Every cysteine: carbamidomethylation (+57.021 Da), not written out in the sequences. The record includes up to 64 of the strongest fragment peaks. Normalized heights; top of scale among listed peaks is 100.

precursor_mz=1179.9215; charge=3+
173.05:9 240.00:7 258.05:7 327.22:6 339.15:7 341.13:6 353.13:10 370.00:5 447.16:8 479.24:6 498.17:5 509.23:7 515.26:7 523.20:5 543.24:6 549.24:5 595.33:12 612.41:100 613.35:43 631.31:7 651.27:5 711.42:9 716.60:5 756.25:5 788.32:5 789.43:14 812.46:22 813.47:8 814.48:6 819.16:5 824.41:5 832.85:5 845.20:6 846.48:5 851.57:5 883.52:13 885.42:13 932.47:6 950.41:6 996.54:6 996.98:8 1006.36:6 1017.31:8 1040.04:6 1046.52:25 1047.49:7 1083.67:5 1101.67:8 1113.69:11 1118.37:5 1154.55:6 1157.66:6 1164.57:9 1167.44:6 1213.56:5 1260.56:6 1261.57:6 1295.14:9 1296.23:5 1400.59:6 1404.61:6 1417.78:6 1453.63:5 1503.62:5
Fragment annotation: 515.26 y4, 612.41 y5 +P, 711.42 y6 +V, 812.46 y7 +T, 883.52 y8 +A, 1046.52 y9 +Y, 1417.78 y12 +ENQ, 258.05 b2 +EQ, 1113.69 b10, 1260.56 b11 +F, 996.98 b18(2+), 595.33 y5-17, 1157.66 y10-17, 240.00 b2-18, 353.13 b3-18, 543.24 a5, 613.35 y5 M+1, 813.47 y7 M+1, 1047.49 y9 M+1, 1261.57 b11 M+1
Best hit: EQLEATDKVVFSCVSINAEENQYATVPQIVR (prob. 90%)
Modified residues: only the fixed ones
Molecular formula: C153H245N41O53S
Monoisotopic mass: 3536.7457 Da
Error: -0.9 ppm
Matched intensity: 53%
Source protein: Uncharacterized protein (Tery_2900, Q110K6)
Location: 30-60
Protein's organism: Trichodesmium erythraeum
Measured neutral mass: 3536.743 Da
Cleavage: one end was not made by the enzyme

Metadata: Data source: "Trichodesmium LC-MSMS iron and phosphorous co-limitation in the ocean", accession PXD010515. The sample derives from Trichodesmium erythraeum IMS101. Trichodesmium erythraeum IMS101 was grown under replete, iron-limited, phosphorus-limited and Fe/P co-limited conditions. Cell lines had been selected under 380 or 750 ppm CO2 for about 7 years. The study compares label-free proteomes across nutrient and CO2 treatments with three biological replicates each. The sample: strain: IMS101. Digestion: trypsin. Recorded on Orbitrap Fusion. Low-resolution MS/MS; allow 0.5 m/z on fragment masses.